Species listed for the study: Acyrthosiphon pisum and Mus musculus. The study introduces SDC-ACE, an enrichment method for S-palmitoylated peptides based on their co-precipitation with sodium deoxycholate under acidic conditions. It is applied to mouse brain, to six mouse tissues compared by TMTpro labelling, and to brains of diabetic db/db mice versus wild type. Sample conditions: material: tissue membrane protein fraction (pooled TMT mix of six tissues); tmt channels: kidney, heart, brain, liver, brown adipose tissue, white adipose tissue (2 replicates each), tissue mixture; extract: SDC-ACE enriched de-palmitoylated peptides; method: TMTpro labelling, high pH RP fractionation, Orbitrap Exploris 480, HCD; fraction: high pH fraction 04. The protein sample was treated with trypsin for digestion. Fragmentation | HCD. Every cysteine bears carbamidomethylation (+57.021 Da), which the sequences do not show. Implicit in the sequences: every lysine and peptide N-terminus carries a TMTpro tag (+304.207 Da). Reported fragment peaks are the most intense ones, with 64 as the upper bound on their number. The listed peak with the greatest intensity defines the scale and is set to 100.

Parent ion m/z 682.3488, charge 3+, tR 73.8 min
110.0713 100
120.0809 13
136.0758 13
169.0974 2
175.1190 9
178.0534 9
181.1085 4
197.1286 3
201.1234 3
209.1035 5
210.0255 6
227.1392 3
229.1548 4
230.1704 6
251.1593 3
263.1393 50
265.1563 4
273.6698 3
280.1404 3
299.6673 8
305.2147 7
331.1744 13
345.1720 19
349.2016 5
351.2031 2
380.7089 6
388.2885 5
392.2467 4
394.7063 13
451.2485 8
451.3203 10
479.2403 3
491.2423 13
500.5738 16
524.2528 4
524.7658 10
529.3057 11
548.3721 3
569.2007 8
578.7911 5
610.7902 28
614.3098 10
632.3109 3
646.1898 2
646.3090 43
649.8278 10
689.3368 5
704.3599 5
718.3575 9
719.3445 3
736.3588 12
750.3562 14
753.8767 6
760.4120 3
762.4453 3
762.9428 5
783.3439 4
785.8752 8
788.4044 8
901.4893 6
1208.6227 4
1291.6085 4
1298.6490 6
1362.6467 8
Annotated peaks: 110.07 -> imm(H); 120.08 -> imm(F); 181.11 -> int. AH-CO; 197.13 -> int. VP; 209.10 -> int. AH; 263.14 -> y2; 265.16 -> b2^2; 280.14 -> int. AAH; 305.21 -> whole tag; 345.17 -> b3^2; 392.25 -> b1; 394.71 -> b4^2; 451.25 -> b5^2; 524.77 -> b6^2; 529.31 -> b2; 610.79 -> b8^2; 646.31 -> b9^2; 689.34 -> b3; 750.36 -> b11^2; 760.41 -> a4; 785.88 -> b12^2; 788.40 -> b4; 901.49 -> b5; 1291.61 -> b9; 1298.65 -> b10-CH4SO; 1362.65 -> b10
Ranking: {"SHCVLM[Oxidation]GDAAHAIVPF": "99%"}
Chemical formula: C84[13C]7H142N22[15N]2O25S2 | Calculated monoisotopic mass: 2044.0195 Da | Cleavages seen: 12 of 15 | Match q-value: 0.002 | From protein: Kynurenine 3-monooxygenase (Kmo, Q91WN4) | Taxon: Mus musculus